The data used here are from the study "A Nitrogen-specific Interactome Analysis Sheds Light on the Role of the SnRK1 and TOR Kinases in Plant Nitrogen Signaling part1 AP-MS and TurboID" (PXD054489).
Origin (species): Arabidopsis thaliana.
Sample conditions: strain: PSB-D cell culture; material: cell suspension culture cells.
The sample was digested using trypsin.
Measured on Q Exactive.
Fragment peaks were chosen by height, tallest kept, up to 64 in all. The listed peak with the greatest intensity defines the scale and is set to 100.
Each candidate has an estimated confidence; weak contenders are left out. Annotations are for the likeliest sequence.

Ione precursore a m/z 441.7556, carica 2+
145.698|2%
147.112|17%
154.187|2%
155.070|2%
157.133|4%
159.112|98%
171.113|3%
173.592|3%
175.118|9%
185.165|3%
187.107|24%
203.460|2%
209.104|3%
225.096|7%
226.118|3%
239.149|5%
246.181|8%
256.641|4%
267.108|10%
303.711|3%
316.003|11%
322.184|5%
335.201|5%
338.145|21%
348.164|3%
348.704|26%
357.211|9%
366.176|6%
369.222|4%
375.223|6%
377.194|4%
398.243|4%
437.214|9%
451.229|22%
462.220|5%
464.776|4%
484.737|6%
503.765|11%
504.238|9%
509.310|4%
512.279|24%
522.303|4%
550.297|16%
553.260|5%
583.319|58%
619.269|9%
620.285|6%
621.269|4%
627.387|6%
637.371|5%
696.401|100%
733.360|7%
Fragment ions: y1 +K 147.112, y2 +V 246.181, y3 +E 375.223, y4 +H 512.279, y4^2 256.641, y5 +A 583.319, y6 +I 696.401, y6^2 348.704, y7^2 +V 398.243, b2 +SV 187.107, y3-H2O 357.211, a2 159.112, int(AH) 209.104, int(HE) 267.108, int(IAH) 322.184, int(AHE) 338.145, int(HEV-H2O) 348.164, int(HEV) 366.176, int(AHEV) 437.214, int(IAHE) 451.229
Best match: SVIAHEVK 99%
PTMs: none
Molecular formula: C39H67N11O12
Theoretical neutral mass: 881.4971 Da
Error: -0.5 ppm
Share of listed intensity explained: 73%
Backbone bonds with an ion: 7 of 7
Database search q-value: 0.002
Observed mass: 881.497 Da
Peptide ends: one end was not made by the enzyme
Residues whose order the peaks leave open: none